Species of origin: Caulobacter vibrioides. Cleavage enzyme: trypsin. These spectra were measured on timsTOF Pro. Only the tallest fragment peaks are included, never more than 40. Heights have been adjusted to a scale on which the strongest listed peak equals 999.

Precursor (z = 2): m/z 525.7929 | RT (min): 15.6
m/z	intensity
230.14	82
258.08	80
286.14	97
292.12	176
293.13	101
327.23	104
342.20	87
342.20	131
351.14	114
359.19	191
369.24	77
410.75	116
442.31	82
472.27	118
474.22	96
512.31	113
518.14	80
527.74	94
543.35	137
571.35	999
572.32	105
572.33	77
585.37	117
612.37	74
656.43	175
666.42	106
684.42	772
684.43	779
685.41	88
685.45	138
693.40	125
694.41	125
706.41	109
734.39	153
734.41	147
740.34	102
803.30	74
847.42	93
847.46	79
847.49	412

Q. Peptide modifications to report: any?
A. No, none to report.

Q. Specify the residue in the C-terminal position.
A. Glycine [G].

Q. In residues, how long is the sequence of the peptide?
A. 9 residues.

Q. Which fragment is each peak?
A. b(5) at 571.35, b(6) at 684.43, b(7) at 847.49, b(3) at 359.19, a(6) at 656.43, internal-ELV at 342.20, b(4) at 472.27, b(6)-18 at 666.42

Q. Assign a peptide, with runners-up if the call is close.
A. TKELVIYQG - 0.95

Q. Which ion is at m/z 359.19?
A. The peak at m/z 359.19 is the ion b(3), which here means the first 3 residues (TKE), charge 1+.